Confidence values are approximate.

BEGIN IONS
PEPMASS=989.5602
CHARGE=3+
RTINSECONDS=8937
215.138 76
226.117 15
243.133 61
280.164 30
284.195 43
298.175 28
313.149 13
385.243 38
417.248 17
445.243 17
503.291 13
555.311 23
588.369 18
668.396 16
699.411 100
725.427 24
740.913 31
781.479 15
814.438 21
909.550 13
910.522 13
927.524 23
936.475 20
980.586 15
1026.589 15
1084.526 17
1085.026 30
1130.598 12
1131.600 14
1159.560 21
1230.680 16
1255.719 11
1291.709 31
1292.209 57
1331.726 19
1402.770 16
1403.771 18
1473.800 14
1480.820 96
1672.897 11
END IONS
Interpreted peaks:
y4 503.291
y6 699.411
y7 814.438
y8 927.524
y9 1026.589
y11 1230.680
y12 1331.726
y13 1402.770
y14 1473.800
y16 1672.897
y25 2+ 1291.709
b3 284.195
b4 385.243
internal-GFVI 417.248
internal-PGTSLV 555.311
y25 2+ isotope 1292.209
y13 isotope 1403.771
First choice: GLLTPGTSLVLLEAQAATGFVIDPVNNKK
Est. probability: 0.90
Molecular formula: C134H224N34O41; Precursor mass error: +3.4 ppm; Measured neutral mass: 2965.659 Da

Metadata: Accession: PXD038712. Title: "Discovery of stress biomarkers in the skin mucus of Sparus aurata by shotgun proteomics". Taxonomy: Sparus aurata. The sample: material: skin mucus; treatment: hypoxia. The proteins had been digested by trypsin. Instrument | Q Exactive.